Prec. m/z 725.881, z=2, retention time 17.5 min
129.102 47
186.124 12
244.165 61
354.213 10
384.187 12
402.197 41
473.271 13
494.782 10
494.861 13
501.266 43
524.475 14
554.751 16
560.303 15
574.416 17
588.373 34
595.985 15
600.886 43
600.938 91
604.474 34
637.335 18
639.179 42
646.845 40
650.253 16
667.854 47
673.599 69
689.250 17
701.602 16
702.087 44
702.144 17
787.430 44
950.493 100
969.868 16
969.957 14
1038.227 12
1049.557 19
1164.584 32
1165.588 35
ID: TGKDVYNLSTQPK
Match confidence: 99%
Other possibilities: none close
Mods: none
Backbone bonds with an ion: 8 of 12
Protein match: Uncharacterized protein (SS50377_16846, V6LRR9)
Location: 46-58
Organism: Spironucleus salmonicida
Assignments: 244.165 (y2), 473.271 (y4), 560.303 (y5), 787.430 (y7), 950.493 (y8), 1049.557 (y9), 1164.584 (y10), 646.845 (y11++), 402.197 (b4), 501.266 (b5), 129.102 (y1-H2O), 354.213 (y3-H2O), 384.187 (b4-H2O), 1165.588 (y10 iso1)

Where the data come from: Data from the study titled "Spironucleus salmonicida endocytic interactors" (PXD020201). This sample is of Spironucleus salmonicida origin. Conditions of this sample: extract: native anti-HA co-immunoprecipitation eluate. The digesting enzyme was trypsin. MS used: Orbitrap Fusion Lumos.